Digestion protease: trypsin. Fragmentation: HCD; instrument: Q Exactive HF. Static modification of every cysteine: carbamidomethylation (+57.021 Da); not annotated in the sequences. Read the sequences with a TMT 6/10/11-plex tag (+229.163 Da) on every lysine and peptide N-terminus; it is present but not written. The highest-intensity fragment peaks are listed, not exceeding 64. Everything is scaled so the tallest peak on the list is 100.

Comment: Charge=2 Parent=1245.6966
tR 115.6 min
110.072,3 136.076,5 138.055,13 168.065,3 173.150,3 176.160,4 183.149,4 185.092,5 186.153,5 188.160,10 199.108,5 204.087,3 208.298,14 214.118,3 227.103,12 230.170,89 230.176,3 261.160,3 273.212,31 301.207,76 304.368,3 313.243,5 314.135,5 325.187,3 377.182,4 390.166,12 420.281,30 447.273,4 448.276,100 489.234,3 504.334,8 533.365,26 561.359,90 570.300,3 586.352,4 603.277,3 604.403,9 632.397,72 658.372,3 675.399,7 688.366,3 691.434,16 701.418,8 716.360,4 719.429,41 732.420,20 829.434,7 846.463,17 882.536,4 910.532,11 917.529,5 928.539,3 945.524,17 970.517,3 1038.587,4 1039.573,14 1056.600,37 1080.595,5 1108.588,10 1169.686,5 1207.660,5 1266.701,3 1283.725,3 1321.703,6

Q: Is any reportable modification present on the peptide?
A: No, none.

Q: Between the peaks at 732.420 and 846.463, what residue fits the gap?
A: The match is asparagine (N): gap 114.043, residue mass 114.043.

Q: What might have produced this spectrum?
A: {"AFLASPEYVNLPINGNGKQ": 0.95}

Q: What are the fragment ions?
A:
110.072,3[n/a] 136.076,5[imm. Y] 138.055,13[n/a] 168.065,3[n/a] 173.150,3[n/a] 176.160,4[n/a] 183.149,4[n/a] 185.092,5[internal SP] 186.153,5[n/a] 188.160,10[n/a] 199.108,5[internal PE-CO] 204.087,3[n/a] 208.298,14[n/a] 214.118,3[internal VN] 227.103,12[internal PE] 230.170,89[cleaved tag] 230.176,3[n/a] 261.160,3[internal FL] 273.212,31[a1] 301.207,76[b1] 304.368,3[n/a] 313.243,5[n/a] 314.135,5[internal SPE] 325.187,3[internal NLP] 377.182,4[internal YVN] 390.166,12[internal PEY] 420.281,30[a2] 447.273,4[n/a] 448.276,100[b2] 489.234,3[internal PEYV] 504.334,8[y2] 533.365,26[a3] 561.359,90[b3] 570.300,3[n/a] 586.352,4[internal GNGK] 603.277,3[internal PEYVN] 604.403,9[a4] 632.397,72[b4] 658.372,3[y4-NH3] 675.399,7[y4] 688.366,3[n/a] 691.434,16[a5] 701.418,8[b5-H2O] 716.360,4[internal PEYVNL] 719.429,41[b5] 732.420,20[y5] 829.434,7[y6-NH3] 846.463,17[y6] 882.536,4[n/a] 910.532,11[n/a] 917.529,5[a7] 928.539,3[n/a] 945.524,17[b7] 970.517,3[n/a] 1038.587,4[n/a] 1039.573,14[y8-NH3] 1056.600,37[y8] 1080.595,5[a8] 1108.588,10[b8] 1169.686,5[y9] 1207.660,5[b9] 1266.701,3[y10-NH3] 1283.725,3[y10] 1321.703,6[b10]

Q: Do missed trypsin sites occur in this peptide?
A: The sequence shows 1: after K18.

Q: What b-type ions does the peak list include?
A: b1, b2, b3, b4, b5, b7, b8, b9 and b10.

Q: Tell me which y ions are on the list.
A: y2, y4, y5, y6, y8, y9 and y10.

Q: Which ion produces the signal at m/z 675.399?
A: The ion y4 gives the peak at m/z 675.399; it corresponds to the last 4 residues (NGKQ), charge 1+.